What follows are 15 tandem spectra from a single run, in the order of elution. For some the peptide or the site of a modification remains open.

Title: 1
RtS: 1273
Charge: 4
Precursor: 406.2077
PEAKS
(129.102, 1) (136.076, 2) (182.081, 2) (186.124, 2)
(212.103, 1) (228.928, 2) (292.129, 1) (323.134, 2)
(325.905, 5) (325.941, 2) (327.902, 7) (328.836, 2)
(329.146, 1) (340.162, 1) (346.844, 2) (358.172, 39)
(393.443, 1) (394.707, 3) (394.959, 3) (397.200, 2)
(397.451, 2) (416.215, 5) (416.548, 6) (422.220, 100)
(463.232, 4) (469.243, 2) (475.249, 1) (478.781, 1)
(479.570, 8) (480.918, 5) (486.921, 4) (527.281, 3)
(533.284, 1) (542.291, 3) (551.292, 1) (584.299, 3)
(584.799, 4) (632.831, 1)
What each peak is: immonium Y (136.076), y(1) (182.081), b(2) (186.124), internal-PN (212.103), b(4)-H2O (340.162), b(4) (358.172), y(11)(3+) (422.220), y(8)(2+) (463.232), y(13)(3+) (479.570), b(14)(3+) (480.918), y(9)(2+) (527.281), y(10)(2+) (584.299), y(10)(2+) isotope (584.799), y(11)(2+) (632.831)
Likeliest peptide: GKGDPNKPRGKMSSY (high, 90%)
PTMs: none; Bond coverage: 6 of 14; Precursor neutral mass: 1620.802 Da

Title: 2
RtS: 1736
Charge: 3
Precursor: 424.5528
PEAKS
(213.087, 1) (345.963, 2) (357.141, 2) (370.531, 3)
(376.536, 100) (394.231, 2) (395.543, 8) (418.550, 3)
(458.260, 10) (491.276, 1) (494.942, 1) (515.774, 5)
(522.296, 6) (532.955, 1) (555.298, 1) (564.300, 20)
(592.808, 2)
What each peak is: b(4) (357.141), y(11)(3+) (376.536), y(7)(2+) (394.231), y(12)(3+) (395.543), p-H2O(3+) (418.550), y(9)(2+) (458.260), y(10)(2+) (515.774), y(11)-H2O(2+) (555.298), y(11)(2+) (564.300), y(12)(2+) (592.808)
Likeliest peptide: SGPDGATGRGQRI (high, 90%)
PTMs: none; Bond coverage: 5 of 12; Precursor neutral mass: 1270.637 Da

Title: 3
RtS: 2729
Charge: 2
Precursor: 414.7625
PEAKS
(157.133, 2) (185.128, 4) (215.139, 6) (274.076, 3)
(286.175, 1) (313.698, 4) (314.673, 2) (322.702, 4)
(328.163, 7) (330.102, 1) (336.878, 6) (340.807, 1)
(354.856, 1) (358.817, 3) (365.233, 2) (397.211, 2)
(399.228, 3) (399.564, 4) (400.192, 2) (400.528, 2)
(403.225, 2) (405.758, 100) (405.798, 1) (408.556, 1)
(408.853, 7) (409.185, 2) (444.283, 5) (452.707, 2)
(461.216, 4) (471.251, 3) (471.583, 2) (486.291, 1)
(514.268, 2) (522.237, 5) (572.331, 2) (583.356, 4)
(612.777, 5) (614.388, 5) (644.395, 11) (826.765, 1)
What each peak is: a(2) (157.133), b(2) (185.128), y(2) (215.139), b(3) (286.175), y(6)-H2O(2+) (313.698), y(6)(2+) (322.702), p-H2O(2+) (405.758), y(4) (444.283), b(5) (486.291), b(6) (614.388), y(6) (644.395)
Likeliest peptide: LATVTKPV (high, 90%)
PTMs: none; Bond coverage: 5 of 7; Precursor neutral mass: 827.510 Da

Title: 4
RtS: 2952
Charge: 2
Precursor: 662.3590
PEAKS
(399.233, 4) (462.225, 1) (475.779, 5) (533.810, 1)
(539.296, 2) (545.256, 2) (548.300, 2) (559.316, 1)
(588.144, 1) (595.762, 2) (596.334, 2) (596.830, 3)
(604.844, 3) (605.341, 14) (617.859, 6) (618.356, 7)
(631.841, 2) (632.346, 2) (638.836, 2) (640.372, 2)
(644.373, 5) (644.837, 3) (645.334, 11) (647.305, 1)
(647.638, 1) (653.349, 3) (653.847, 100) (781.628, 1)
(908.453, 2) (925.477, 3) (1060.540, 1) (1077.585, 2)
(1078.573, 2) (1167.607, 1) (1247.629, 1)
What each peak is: b(3) (399.233), b(8)(2+) (475.779), b(10)-NH3(2+) (539.296), b(11)(2+) (596.334), b(5) (640.372), p-H2O(2+) (653.349), p-NH3(2+) (653.847), y(9)-NH3 (908.453), y(9) (925.477), b(10)-NH3 (1077.585), y(11) (1167.607)
Likeliest peptide: RLELQGPRGSPN (high, 90%)
PTMs: none; Bond coverage: 5 of 11; Precursor neutral mass: 1322.703 Da

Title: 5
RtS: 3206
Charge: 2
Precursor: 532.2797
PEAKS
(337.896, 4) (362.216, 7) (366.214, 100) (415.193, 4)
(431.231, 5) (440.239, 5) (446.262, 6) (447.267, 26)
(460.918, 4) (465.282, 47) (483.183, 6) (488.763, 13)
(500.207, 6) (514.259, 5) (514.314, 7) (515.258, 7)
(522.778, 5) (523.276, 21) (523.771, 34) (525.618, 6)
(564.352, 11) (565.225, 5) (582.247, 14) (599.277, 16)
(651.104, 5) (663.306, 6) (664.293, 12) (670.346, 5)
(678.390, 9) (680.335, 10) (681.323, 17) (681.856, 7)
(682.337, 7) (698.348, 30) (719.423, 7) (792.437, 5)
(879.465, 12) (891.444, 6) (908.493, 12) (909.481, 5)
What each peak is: y(3) (366.214), internal-SNNV (415.193), y(8)-H2O(2+) (431.231), y(8)(2+) (440.239), y(4) (465.282), b(5)-NH3 (483.183), y(9)(2+) (488.763), b(5) (500.207), p-H2O(2+) (523.276), p-NH3(2+) (523.771), y(5) (564.352), b(6)-NH3 (582.247), b(6) (599.277), y(6) (678.390), b(7)-H2O (680.335), b(7)-NH3 (681.323), b(7) (698.348), y(7) (792.437), y(8) (879.465), b(9)-NH3 (891.444), b(9) (908.493)
Likeliest peptide: SPSNNVVPIH (very high, 99%)
PTMs: none; Bond coverage: 8 of 9; Precursor neutral mass: 1062.545 Da

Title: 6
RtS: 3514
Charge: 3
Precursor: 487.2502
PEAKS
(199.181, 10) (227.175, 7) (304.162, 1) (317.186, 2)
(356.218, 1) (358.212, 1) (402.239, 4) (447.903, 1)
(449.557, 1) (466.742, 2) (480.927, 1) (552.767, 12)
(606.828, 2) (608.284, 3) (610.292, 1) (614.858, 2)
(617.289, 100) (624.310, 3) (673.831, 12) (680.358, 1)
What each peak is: a(2) (199.181), b(2) (227.175), y(2) (304.162), b(3) (356.218), y(11)(3+) (449.557), y(7)(2+) (466.742), y(9)(2+) (552.767), y(10)-H2O(2+) (608.284), y(10)(2+) (617.289), y(11)(2+) (673.831)
Likeliest peptide: IIEGDLERTEER (high, 85%); anything else (very low, 15%)
PTMs: none; Bond coverage: 5 of 11; Precursor neutral mass: 1458.729 Da

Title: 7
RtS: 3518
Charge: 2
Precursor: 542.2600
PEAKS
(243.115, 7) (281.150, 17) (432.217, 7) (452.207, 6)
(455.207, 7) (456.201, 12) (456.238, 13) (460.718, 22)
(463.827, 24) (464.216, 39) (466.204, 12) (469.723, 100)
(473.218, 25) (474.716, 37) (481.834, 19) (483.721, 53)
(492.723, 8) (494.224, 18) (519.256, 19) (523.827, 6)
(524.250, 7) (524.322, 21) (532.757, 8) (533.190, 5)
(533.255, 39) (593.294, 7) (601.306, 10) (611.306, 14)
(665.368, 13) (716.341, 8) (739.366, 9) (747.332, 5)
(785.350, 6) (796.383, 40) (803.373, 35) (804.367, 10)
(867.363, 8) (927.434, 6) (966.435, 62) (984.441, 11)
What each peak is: y(2) (281.150), b(5)-H2O (455.207), y(8)(2+) (464.216), b(5) (473.218), b(9)-H2O(2+) (474.716), b(9)(2+) (483.721), y(9)(2+) (492.723), internal-KDSY (494.224), p-H2O(2+) (533.255), y(5)-H2O (593.294), b(6) (601.306), y(5) (611.306), b(7) (716.341), y(6) (739.366), y(7) (796.383), b(8) (803.373), y(8) (927.434), b(9) (966.435), y(9) (984.441)
Likeliest peptide: VGMGQKDSYV (very high, 99%)
PTMs: none; Bond coverage: 9 of 9; Precursor neutral mass: 1082.505 Da

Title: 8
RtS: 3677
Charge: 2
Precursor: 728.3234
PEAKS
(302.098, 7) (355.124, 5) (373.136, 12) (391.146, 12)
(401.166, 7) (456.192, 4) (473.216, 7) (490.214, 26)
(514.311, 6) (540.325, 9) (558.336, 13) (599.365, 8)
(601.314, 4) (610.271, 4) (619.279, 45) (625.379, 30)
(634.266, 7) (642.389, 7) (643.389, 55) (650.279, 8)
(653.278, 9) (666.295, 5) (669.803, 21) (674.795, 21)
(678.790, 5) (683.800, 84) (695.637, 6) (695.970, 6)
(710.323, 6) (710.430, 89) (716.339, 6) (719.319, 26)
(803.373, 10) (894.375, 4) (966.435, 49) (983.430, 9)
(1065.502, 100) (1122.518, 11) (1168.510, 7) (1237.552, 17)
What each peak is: internal-GDE (302.098), y(4)-H2O (373.136), y(4) (391.146), internal-VGDE (401.166), b(5)-NH3 (456.192), b(5) (473.216), y(5) (490.214), b(6) (601.314), b(12)-H2O(2+) (610.271), b(12)(2+) (619.279), y(12)(2+) (650.279), y(6) (653.278), b(13)-H2O(2+) (674.795), y(13)(2+) (678.790), b(13)(2+) (683.800), b(7) (716.339), p-H2O(2+) (719.319), b(8) (803.373), b(9) (966.435), y(9) (983.430), b(10) (1065.502), b(11) (1122.518), y(11) (1168.510), b(12) (1237.552)
Likeliest peptide: VGMGQKDSYVGDEA (very high, 99%)
PTMs: none; Bond coverage: 12 of 13; Precursor neutral mass: 1454.632 Da

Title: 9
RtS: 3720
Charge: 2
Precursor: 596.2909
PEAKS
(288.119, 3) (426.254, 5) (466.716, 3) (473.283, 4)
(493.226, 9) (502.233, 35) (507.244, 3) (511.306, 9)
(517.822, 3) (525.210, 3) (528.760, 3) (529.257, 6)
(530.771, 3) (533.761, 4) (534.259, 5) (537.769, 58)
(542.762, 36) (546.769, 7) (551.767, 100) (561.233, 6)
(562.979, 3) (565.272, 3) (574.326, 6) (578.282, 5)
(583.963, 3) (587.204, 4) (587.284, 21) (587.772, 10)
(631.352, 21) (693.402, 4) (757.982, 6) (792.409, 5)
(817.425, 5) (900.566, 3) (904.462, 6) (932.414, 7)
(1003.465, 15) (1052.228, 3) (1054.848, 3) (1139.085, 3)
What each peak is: b(3) (288.119), b(9)(2+) (466.716), y(5) (473.283), b(10)-H2O(2+) (493.226), b(10)(2+) (502.233), b(11)-H2O(2+) (542.762), b(11)(2+) (551.767), b(5) (561.233), y(6) (574.326), p-H2O(2+) (587.284), p-NH3(2+) (587.772), y(7) (631.352), y(8) (817.425), y(9) (904.462), b(9) (932.414), b(10) (1003.465)
Likeliest peptide: SAESWGTGRAVA (very high, 99%)
PTMs: none; Bond coverage: 8 of 11; Precursor neutral mass: 1190.567 Da

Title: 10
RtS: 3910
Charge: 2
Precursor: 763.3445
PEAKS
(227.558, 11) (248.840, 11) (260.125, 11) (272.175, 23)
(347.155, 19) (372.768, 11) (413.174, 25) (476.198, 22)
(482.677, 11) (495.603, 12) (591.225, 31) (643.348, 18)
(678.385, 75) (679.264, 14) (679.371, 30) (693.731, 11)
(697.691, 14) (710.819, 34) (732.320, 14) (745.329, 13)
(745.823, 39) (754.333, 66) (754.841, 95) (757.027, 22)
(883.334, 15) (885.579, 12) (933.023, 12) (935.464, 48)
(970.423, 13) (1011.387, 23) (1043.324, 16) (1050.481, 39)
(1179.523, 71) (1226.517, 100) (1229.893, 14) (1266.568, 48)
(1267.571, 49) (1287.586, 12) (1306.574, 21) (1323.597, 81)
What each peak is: y(3) (260.125), a(2) (272.175), y(4) (347.155), y(5) (476.198), y(6) (591.225), b(5) (643.348), b(12)(2+) (710.819), p-H2O(2+) (754.333), p-NH3(2+) (754.841), y(8) (883.334), b(7) (935.464), y(9) (1011.387), b(8) (1050.481), b(9) (1179.523), y(11) (1226.517), b(10) (1266.568), b(10) isotope (1267.571), b(11)-NH3 (1306.574), b(11) (1323.597)
Likeliest peptide: WISKQEYDESGPS (very high, 99%)
PTMs: none; Bond coverage: 9 of 12; Precursor neutral mass: 1524.674 Da

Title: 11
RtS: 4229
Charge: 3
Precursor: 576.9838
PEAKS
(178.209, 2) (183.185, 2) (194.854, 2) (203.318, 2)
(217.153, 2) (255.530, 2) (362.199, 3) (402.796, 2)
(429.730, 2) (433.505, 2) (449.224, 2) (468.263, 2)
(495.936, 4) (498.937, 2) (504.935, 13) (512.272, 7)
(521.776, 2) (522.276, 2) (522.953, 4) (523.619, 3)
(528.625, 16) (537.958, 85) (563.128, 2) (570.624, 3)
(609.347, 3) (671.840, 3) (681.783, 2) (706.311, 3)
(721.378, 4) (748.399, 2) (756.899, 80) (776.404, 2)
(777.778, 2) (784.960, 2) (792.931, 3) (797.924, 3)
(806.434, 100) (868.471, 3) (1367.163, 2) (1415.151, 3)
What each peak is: y(2) (217.153), b(6)(2+) (362.199), b(9)(2+) (521.776), b(9)(2+) isotope (522.276), b(5) (609.347), b(12)(2+) (671.840), b(13)(2+) (721.378), b(14)(2+) (756.899), b(15)-NH3(2+) (797.924), b(15)(2+) (806.434)
Likeliest peptide: TRTHINYGVKGDVAVV (high, 90%)
PTMs: none; Bond coverage: 7 of 15; Precursor neutral mass: 1727.930 Da

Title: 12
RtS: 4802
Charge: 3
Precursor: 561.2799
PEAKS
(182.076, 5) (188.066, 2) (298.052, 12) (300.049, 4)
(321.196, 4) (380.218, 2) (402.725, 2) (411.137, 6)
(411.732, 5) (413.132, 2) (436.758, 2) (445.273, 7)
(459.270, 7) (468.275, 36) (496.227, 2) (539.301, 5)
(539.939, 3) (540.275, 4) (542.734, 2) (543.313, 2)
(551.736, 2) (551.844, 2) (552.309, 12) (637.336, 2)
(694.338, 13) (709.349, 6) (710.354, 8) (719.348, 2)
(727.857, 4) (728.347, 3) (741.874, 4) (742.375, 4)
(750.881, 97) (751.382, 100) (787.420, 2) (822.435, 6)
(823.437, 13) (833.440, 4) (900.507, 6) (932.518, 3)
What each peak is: b(13)(2+) (694.338), y(13)-NH3(2+) (719.348), y(13)(2+) (727.857), b(14)-H2O(2+) (741.874), b(14)-NH3(2+) (742.375), b(14)(2+) (750.881), b(14)(2+) isotope (751.382)
Likeliest peptide: NLAKGKEESLDSDLY (low, 60%); anything else (low, 40%)
Precursor neutral mass: 1680.818 Da

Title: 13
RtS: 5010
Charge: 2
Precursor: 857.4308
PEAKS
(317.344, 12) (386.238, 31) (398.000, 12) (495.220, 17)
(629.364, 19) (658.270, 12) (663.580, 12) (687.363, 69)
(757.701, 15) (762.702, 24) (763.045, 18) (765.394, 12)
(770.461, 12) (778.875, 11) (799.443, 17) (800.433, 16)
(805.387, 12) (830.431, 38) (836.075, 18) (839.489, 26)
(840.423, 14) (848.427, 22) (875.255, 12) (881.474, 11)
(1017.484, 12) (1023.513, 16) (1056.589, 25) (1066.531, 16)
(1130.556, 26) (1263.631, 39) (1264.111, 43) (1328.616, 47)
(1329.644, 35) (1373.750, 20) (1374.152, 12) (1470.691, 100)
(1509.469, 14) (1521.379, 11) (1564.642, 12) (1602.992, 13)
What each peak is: y(4) (386.238), b(5) (495.220), y(13)(2+) (687.363), y(7) (770.461), p-H2O(2+) (848.427), y(10) (1056.589), b(12) (1328.616), b(14) (1470.691)
Likeliest peptide: [Gln->pyro-Glu]-QTQPGYANTLRDAAPK (high, 90%)
PTMs: cyclisation to pyroglutamate on the N-terminus; Bond coverage: 6 of 15; Precursor neutral mass: 1712.847 Da

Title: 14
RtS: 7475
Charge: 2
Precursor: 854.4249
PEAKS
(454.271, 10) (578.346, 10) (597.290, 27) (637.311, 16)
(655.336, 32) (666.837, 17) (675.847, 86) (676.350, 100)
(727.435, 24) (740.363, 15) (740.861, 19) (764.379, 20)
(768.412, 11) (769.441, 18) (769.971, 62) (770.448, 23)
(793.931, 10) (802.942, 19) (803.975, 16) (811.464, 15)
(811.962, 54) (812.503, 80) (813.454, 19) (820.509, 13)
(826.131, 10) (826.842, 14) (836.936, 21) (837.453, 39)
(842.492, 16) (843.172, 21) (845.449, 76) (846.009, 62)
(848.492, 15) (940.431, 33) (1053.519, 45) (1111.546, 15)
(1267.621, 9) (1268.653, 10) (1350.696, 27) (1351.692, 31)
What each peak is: y(5) (597.290), b(6)-H2O (637.311), b(6) (655.336), y(12)-H2O(2+) (666.837), y(12)(2+) (675.847), b(12)-NH3(2+) (676.350), y(13)(2+) (740.363), y(13)(2+) isotope (740.861), b(7) (768.412), y(8) (940.431), y(9) (1053.519), b(10) (1111.546), y(12) (1350.696), b(12)-NH3 (1351.692)
Likeliest peptide: DLEPTVIDEVRTGTY (high, 90%)
PTMs: none; Bond coverage: 5 of 14; Precursor neutral mass: 1706.835 Da

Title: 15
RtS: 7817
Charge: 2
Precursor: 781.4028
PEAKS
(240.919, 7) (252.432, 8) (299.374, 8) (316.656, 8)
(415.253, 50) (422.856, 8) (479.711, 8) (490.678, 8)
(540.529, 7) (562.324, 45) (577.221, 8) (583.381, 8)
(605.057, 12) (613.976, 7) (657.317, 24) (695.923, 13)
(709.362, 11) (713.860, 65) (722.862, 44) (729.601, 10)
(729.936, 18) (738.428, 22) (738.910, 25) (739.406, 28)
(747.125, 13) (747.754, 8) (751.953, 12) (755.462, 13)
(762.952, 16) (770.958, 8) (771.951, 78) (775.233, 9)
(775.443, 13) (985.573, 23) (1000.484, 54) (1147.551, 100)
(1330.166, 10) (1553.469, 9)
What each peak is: y(4) (415.253), y(5) (562.324), b(6) (577.221), b(13)-H2O(2+) (657.317), b(14)-H2O(2+) (713.860), b(14)(2+) (722.862), y(9) (985.573), b(10) (1000.484), b(11) (1147.551)
Likeliest peptide: FAGDDAPRAVFPSIV (high, 90%)
PTMs: none; Bond coverage: 4 of 14; Precursor neutral mass: 1560.791 Da

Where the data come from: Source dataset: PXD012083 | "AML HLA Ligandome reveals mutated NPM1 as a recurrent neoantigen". The sample originates from Homo sapiens. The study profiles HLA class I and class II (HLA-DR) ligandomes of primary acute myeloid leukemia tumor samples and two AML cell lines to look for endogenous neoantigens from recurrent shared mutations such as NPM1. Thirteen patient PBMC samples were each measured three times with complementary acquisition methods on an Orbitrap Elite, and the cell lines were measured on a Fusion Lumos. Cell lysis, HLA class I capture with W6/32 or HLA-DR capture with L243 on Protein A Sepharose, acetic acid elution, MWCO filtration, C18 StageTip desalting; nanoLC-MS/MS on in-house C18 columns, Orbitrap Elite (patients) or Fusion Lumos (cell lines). Recorded for this sample: material: peripheral blood mononuclear cells; clinical group: acute myeloid leukemia; extract: HLA-bound peptides (immunoprecipitation). Undigested sample; no protease applied. Fragmentation method: CID.